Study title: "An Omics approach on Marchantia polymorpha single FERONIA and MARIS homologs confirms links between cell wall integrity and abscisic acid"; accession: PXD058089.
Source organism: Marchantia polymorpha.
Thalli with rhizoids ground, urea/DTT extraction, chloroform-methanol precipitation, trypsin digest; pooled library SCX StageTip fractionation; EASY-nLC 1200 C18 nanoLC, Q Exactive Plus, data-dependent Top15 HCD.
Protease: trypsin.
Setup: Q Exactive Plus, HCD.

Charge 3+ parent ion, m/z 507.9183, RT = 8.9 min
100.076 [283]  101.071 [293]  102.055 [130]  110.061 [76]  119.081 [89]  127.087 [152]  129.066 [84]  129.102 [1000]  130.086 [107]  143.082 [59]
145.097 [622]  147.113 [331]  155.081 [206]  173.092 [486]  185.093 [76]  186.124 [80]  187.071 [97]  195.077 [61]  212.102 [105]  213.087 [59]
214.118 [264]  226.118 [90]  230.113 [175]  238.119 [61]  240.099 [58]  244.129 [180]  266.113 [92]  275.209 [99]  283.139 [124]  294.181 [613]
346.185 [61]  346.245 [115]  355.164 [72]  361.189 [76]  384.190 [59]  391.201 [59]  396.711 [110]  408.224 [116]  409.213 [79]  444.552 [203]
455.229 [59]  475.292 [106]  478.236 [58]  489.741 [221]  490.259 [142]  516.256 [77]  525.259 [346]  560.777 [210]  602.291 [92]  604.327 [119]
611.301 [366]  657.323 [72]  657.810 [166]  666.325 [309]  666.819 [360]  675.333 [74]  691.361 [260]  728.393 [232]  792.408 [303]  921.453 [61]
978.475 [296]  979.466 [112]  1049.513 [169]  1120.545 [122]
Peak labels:
mz,ion
147.113,y1
275.209,y2
346.245,y3
475.292,y4
604.327,y5
691.361,y6
346.185,y6^2+
792.408,y7
396.711,y7^2+
921.453,y8
978.475,y9
489.741,y9^2+
1049.513,y10
525.259,y10^2+
1120.545,y11
560.777,y11^2+
611.301,y12^2+
675.333,y13^2+
173.092,b2
129.102,y1-18
130.086,y1-17
516.256,y10-18^2+
602.291,y12-18^2+
666.325,y13-18^2+
666.819,y13-17^2+
155.081,b2-18
283.139,b3-18
384.190,b4-18
455.229,b5-18
145.097,a2
129.066,AG internal
143.082,AA internal
187.071,GE internal
212.102,TQ-18 internal
226.118,TAA-18 internal
230.113,TQ internal
244.129,TAA internal
101.071,immonium Q
102.055,immonium E
Leading candidate: ATQTAAGETSEEAKK 99%
Modified residues: none
Monoisotopic mass: 1520.7318 Da
Precursor mass error: +0.8 ppm
Explained intensity: 71%
Cleavages seen: 13 of 14
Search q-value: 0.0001
Taxon: Marchantia polymorpha
Order not shown by the fragments: A1-T2